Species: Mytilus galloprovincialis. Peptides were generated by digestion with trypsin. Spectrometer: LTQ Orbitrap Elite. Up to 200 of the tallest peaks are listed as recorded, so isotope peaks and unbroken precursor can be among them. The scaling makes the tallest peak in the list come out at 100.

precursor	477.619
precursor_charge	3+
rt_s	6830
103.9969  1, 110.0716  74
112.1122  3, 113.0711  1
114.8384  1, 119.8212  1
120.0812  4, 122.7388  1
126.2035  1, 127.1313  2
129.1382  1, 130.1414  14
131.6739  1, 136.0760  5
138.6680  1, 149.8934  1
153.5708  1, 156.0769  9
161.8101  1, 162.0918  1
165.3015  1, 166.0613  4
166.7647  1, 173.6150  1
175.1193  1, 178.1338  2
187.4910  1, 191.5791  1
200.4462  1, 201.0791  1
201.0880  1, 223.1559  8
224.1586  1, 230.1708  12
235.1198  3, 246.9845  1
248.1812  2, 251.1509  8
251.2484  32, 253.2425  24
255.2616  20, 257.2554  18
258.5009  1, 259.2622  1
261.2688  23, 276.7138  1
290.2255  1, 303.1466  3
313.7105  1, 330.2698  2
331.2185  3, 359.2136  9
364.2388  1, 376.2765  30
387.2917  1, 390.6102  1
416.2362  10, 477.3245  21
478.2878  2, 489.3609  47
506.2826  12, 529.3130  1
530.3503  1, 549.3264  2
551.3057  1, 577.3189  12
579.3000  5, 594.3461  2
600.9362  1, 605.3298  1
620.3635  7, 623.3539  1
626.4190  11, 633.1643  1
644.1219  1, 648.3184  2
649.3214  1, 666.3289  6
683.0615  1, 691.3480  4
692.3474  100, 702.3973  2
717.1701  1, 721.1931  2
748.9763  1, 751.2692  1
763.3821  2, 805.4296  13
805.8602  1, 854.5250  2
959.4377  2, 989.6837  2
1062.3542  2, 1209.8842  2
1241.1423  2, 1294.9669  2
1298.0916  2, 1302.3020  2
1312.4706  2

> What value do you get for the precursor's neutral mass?
1429.835 Da, where the mass equals 3 times (m/z − 1.00728).

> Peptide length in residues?
It has 8 residues.

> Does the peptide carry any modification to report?
Yes, as follows: a TMT 6/10/11-plex tag on the N-terminus and a TMT 6/10/11-plex tag on K8.

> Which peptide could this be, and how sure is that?
- (tmt)-EFADIHLK(tmt), probability 0.99

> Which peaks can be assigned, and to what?
| m/z | ion |
|---|---|
| 376.2765 | y(1) |
| 489.3609 | y(2) |
| 626.4190 | y(3) |
| 313.7105 | y(3)++ |
| 854.5250 | y(5) |
| 359.2136 | b(1) |
| 506.2826 | b(2) |
| 577.3189 | b(3) |
| 692.3474 | b(4) |
| 805.4296 | b(5) |
| 331.2185 | a(1) |
| 549.3264 | a(3) |
| 223.1559 | internal IH-CO |
| 251.1509 | internal IH |
| 110.0716 | Imm-H |
| 120.0812 | Imm-F |
| 230.1708 | tag ion |
| 127.1313 | reporter ion |
| 129.1382 | reporter ion |
| 130.1414 | reporter ion |
| 224.1586 | internal IH-CO M+1 |

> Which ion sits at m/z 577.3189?
What appears at m/z 577.3189 is b(3), namely the first 3 residues (EFA), charge 1+.

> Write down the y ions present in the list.
y1, y2, y3 and y5.

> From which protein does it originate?
Cilia- and flagella-associated protein 43 (MGAL_10B058930, A0A8B6DYY6), residues 1081 to 1088.

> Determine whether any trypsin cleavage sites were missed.
No.